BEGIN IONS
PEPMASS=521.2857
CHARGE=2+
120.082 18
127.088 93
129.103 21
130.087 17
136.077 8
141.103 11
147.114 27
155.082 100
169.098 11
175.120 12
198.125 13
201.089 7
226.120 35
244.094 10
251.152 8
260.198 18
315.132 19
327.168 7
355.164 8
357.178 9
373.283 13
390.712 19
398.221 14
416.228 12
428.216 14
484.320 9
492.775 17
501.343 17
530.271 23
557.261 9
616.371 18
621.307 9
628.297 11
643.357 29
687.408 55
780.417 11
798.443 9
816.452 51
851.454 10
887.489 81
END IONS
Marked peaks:
| m/z | ion |
|---|---|
| 127.088 | a2 |
| 129.103 | y1-H2O |
| 130.087 | y1-NH3 |
| 141.103 | internal-PA-CO |
| 147.114 | y1 |
| 155.082 | b2 |
| 169.098 | internal-PA |
| 198.125 | a3 |
| 201.089 | internal-AE |
| 226.120 | b3 |
| 244.094 | internal-DQ |
| 260.198 | y2 |
| 315.132 | internal-ADQ |
| 327.168 | a4 |
| 355.164 | b4 |
| 357.178 | internal-DQL |
| 373.283 | y3 |
| 428.216 | internal-ADQL |
| 484.320 | y4-NH3 |
| 492.775 | y9^2 |
| 501.343 | y4 |
| 616.371 | y5 |
| 687.408 | y6 |
| 798.443 | y7-H2O |
| 816.452 | y7 |
| 887.489 | y8 |
First choice: GPAEADQLLK
Confidence: 0.99
Modifications: none | Molecular formula: C45H76N12O16 | Calculated monoisotopic mass: 1040.5502 Da | Error: +6.4 ppm | Share of listed intensity explained: 78% | Cleavages seen: 9 of 9 | Observed mass: 1040.557 Da | Order not fixed by the main ion series: none

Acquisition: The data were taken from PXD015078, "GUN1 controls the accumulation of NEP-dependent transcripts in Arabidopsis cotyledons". Sample source (organism): Arabidopsis thaliana. Cleavage enzyme: trypsin. The peptides were measured on Q Exactive.